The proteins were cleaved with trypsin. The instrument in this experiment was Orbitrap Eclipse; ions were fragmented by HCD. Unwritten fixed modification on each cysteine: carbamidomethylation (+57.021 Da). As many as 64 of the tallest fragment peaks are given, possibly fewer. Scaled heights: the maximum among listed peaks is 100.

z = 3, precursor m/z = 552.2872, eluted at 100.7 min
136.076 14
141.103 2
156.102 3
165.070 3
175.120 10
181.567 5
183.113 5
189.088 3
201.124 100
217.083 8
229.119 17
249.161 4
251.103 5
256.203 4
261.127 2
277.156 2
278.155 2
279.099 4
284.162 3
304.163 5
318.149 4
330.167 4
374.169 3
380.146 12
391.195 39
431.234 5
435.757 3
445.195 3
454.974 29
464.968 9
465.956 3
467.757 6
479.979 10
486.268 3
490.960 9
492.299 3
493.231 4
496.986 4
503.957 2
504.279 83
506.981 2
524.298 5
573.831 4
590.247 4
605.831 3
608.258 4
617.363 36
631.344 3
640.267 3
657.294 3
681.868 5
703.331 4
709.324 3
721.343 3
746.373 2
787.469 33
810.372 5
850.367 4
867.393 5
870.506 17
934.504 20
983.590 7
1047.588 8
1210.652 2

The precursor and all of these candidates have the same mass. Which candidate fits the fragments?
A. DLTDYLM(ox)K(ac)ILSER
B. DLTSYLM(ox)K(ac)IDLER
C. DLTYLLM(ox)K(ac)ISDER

Answer: A (DLTDYLM(ox)K(ac)ILSER). A count of matched b and y ions gives 17 for A, 4 for B and 5 for C.

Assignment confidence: confident
Peak annotations:
- 201.124: a2
- 504.279: y4
- 391.195: y3
- 617.363: y5
- 787.469: y6
- 934.504: y7
- 229.119: b2
- 870.506: y7-CH4SO
- 136.076: imm. Y
- 380.146: TDY internal
- 175.120: y1
- 217.083: TD internal
- 1047.588: y8
- 983.590: y8-CH4SO
- 467.757: y7++
- 524.298: y8++
- 431.234: LM(ox)K(ac) internal
- 251.103: DY-CO internal
- 304.163: y2
- 573.831: y9-CH4SO++
- 330.167: b3
- 703.331: b6-H2O
- 249.161: YL-CO internal
- 608.258: b5
- 850.367: b7-H2O
- 318.149: M(ox)K(ac) internal
- 493.231: LTDY internal
- 590.247: b5-H2O
- 279.099: DY internal
- 435.757: y7-CH4SO++
- 721.343: b6
- 374.169: y3-NH3
- 445.195: b4
- 605.831: y9++
- 189.088: TD-CO internal
- 486.268: y4-H2O
- 492.299: y8-CH4SO++
- 1210.652: y9
- 261.127: LM(ox) internal
- 277.156: YL internal